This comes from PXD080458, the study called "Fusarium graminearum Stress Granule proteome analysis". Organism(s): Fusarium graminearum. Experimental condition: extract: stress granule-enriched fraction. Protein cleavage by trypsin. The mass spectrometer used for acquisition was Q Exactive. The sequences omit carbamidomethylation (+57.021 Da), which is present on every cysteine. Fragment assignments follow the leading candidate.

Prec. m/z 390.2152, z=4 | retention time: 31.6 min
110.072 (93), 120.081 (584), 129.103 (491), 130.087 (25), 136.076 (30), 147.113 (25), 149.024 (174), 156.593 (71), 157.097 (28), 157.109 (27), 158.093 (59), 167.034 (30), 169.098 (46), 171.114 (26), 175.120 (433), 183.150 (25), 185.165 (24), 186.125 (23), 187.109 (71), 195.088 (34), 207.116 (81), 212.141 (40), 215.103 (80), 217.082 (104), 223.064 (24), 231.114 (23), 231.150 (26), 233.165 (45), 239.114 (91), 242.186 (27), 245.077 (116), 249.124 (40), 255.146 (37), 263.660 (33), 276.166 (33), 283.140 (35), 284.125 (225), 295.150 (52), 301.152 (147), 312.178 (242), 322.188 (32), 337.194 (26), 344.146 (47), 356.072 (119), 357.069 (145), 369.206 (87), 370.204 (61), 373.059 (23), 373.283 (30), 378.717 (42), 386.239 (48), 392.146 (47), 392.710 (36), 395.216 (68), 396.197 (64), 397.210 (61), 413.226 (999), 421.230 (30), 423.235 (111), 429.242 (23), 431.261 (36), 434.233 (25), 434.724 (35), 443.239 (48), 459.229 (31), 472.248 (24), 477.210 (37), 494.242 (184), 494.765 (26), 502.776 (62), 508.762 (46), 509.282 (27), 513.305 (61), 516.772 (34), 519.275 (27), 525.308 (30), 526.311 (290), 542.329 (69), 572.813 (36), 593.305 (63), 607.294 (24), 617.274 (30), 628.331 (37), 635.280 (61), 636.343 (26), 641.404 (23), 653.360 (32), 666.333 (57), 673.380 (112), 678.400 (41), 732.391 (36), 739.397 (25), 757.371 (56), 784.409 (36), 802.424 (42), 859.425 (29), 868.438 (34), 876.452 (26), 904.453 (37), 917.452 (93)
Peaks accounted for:
  175.120 y1
  312.178 y2
  156.593 y2++
  413.226 y3
  207.116 y3++
  526.311 y4
  263.660 y4++
  673.380 y5
  337.194 y5++
  802.424 y6
  917.452 y7
  459.229 y7++
  508.762 y8++
  572.813 y9++
  186.125 b2
  301.152 b3
  542.329 b5
  641.404 b6
  378.717 b7++
  443.239 b8++
  516.772 b9++
  157.109 y1-H2O
  158.093 y1-NH3
  295.150 y2-NH3
  395.216 y3-H2O
  396.197 y3-NH3
  509.282 y4-NH3
  255.146 y4-NH3++
  784.409 y6-H2O
  392.710 y6-H2O++
  169.098 b2-NH3
  283.140 b3-H2O
  284.125 b3-NH3
  397.210 b4-NH3
  525.308 b5-NH3
  739.397 b7-NH3
  370.204 b7-NH3++
  868.438 b8-NH3
  434.233 b8-H2O++
  434.724 b8-NH3++
  187.109 int VD-CO
  215.103 int VD
  217.082 int DE-CO
  239.114 int TH
  242.186 int LK
  245.077 int DE
  344.146 int VDE
  392.146 int DEF
  110.072 Imm-H
  120.081 Imm-F
Peptide: KGDLKVDEFITHR, 0.99
Modified residues: none
Formula: C69H112N20O21
Calculated mass: 1556.8311 Da
Matched intensity: 65%
Protein's organism: Gibberella zeae
Observed mass: 1556.832 Da
Order taken from the database: K1-G2